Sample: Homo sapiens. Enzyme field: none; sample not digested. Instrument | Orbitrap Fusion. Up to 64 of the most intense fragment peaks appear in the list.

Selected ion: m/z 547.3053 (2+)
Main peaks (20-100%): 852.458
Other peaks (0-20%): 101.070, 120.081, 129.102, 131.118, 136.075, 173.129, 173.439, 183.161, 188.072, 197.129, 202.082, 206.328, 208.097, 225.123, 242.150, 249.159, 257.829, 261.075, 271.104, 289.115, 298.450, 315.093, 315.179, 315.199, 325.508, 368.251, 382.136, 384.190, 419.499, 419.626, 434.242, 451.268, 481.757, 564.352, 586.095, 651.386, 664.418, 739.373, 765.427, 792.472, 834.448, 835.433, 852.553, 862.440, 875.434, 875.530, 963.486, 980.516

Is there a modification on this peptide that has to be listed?
No, there is none to report.

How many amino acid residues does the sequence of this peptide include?
The peptide has 9 residues.

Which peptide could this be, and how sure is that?
LQSNSIYRL (confidence 99%)

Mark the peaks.
101.070 Q immonium, 136.075 Y immonium, 202.082 internal SN, 225.123 b(2)-NH3, 242.150 b(2), 271.104 internal SNS-H2O, 289.115 internal SNS, 434.242 y(3)-NH3, 451.268 y(3), 481.757 b(8)²⁺, 564.352 y(4), 651.386 y(5), 765.427 y(6), 834.448 y(7)-H2O, 835.433 y(7)-NH3, 852.458 y(7), 963.486 y(8)-NH3, 980.516 y(8)

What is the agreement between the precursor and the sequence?
Calculated m/z 547.3037 implies an error of +3.0 ppm.

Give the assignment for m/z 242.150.
That's b(2) at m/z 242.150, in other words the first 2 residues (LQ), charge 1+.

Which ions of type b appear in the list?
b2 and b8.